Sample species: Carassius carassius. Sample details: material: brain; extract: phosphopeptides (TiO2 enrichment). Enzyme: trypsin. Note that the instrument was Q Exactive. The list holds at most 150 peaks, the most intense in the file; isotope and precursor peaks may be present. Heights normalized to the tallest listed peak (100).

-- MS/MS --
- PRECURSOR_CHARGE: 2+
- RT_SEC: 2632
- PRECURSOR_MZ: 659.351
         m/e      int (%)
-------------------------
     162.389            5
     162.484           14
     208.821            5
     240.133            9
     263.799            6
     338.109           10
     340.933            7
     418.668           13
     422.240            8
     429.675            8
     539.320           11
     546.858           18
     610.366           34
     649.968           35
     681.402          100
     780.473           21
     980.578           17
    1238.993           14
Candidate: S[Phospho]VASIVPPRPSK
Match probability: 0.90
Modified residues: phosphorylation on S1
Explained intensity: 60%
Bond coverage: 3 of 11
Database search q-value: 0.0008
Protein: Zona occludens protein 1 (tjp1a, A0A6P6PPX6)
Precursor neutral mass: 1316.687 Da
Order not shown by the fragments: S1-A3, S4-I5, P7-K12
What each peak is: 681.402 y6 | 610.366 prec-98^2 | 780.473 y7 | 980.578 y9 | 539.320 b6-98 | 338.109 b3 | 240.133 b3-98